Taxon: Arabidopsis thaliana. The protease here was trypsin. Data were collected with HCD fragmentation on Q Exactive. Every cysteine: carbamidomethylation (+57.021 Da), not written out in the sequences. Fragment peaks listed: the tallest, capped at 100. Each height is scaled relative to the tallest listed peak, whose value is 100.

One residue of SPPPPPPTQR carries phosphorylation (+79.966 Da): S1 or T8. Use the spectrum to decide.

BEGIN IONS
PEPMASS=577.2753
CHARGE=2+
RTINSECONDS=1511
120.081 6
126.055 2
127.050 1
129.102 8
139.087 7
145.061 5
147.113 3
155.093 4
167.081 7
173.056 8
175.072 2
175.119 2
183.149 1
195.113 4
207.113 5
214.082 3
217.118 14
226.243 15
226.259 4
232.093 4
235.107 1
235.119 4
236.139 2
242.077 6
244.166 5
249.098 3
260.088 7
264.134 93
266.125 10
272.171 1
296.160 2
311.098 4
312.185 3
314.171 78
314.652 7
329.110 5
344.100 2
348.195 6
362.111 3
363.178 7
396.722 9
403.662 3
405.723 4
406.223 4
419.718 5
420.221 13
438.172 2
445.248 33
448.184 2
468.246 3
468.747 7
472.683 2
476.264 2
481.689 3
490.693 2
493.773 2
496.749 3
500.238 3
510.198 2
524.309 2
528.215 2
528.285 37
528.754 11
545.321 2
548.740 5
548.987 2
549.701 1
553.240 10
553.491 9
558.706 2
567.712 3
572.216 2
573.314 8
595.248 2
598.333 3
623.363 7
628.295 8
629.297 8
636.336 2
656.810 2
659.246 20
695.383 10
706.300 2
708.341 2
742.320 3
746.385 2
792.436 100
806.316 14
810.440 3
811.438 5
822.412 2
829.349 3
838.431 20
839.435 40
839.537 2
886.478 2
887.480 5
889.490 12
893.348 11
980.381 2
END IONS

The modification is on S1: S[Phospho]PPPPPPTQR. Looking at y8(2+) at 445.248, y7 at 792.436 and y8 at 889.490, the match is with S1, not with T8.

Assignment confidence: almost certain
Fragment ions: 175.119 [y1], 598.333 [y5], 695.383 [y6], 348.195 [y6(2+)], 792.436 [y7], 396.722 [y7(2+)], 889.490 [y8], 445.248 [y8(2+)], 493.773 [y9(2+)], 362.111 [b3], 167.081 [b2-H3PO4], 264.134 [b3-H3PO4], 344.100 [b3-H2O], 528.285 [precursor-H3PO4(2+)], 296.160 [PPT internal]